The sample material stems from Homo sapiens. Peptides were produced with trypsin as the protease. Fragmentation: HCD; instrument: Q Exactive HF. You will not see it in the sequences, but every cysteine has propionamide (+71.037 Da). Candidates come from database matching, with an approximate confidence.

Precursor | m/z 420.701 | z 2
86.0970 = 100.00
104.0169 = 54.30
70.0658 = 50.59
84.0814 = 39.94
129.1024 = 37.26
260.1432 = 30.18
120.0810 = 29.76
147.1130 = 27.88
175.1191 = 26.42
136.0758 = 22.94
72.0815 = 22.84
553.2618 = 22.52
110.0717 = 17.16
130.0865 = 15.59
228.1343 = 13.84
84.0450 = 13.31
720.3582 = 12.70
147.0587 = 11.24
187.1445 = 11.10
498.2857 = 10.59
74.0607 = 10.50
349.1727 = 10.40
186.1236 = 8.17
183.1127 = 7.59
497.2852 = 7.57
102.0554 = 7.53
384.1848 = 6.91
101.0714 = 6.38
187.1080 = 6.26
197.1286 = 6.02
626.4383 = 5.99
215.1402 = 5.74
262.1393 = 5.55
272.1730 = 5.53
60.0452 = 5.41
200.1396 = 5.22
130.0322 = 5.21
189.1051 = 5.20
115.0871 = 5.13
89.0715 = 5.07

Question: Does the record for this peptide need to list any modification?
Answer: No, there is none to report.

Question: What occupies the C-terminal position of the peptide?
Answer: Lysine, symbol K.

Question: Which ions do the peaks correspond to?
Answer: 60.0452 (S immonium) | 84.0814 (K-NH3 immonium) | 86.0970 (L/I immonium) | 120.0810 (F immonium) | 129.1024 (y1-H2O) | 130.0865 (y1-NH3) | 147.0587 (a1) | 147.1130 (y1) | 260.1432 (a2) | 262.1393 (y2) | 349.1727 (y3) | 553.2618 (y5)

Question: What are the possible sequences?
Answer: {"CLGFSDK": 0.99}

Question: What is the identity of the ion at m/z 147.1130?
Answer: That's y1 at m/z 147.1130, in other words the last residue (K), charge 1+.

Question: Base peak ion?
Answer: m/z 86.0970, ion L/I immonium, the immonium ion of leucine or isoleucine.

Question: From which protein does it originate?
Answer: Multifunctional protein CAD (CAD, P27708), residues 868 to 874.

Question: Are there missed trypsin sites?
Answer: It has none.